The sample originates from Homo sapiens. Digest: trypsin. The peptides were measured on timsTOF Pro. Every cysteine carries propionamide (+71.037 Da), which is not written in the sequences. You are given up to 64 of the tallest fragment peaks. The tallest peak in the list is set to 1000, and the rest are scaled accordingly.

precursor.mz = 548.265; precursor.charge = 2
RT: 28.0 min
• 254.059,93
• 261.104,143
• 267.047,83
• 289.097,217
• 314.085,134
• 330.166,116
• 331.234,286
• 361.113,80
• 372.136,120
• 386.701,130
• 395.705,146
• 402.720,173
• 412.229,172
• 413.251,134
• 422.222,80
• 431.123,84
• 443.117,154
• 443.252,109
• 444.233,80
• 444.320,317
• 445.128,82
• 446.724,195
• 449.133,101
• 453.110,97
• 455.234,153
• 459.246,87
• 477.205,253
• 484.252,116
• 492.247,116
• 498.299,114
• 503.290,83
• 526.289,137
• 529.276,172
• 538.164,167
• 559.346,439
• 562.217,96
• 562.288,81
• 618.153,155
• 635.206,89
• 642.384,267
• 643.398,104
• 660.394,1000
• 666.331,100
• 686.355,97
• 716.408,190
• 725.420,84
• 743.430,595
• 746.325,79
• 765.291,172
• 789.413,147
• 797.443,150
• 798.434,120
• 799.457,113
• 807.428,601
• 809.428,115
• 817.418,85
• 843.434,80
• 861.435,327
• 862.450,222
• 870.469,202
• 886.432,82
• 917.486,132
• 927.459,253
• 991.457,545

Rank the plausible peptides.
NCM[Oxidation]TDLLAK
Est. probability: 0.99

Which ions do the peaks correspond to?
261.10 [a(2)]; 289.10 [b(2)]; 330.17 [internal-TDL]; 331.23 [y(3)]; 372.14 [b(3)-CH4SO]; 395.71 [y(7)-NH3(2+)]; 443.25 [internal-TDLL]; 444.32 [y(4)]; 477.21 [internal-M[Oxidation]TDL]; 538.16 [internal-CM[Oxidation]TD]; 559.35 [y(5)]; 642.38 [y(6)-H2O]; 660.39 [y(6)]; 743.43 [y(7)-CH4SO]; 765.29 [b(6)]; 789.41 [y(7)-H2O]; 807.43 [y(7)]

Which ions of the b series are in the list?
b2 and b6.

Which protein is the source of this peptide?
Receptor expression-enhancing protein 5 (REEP5, Q00765), residues 17 to 25.

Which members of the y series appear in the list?
y3, y4, y5, y6 and y7.

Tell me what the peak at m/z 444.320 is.
The annotation at m/z 444.320 is y(4), which stands for the last 4 residues (LLAK), charge 1+.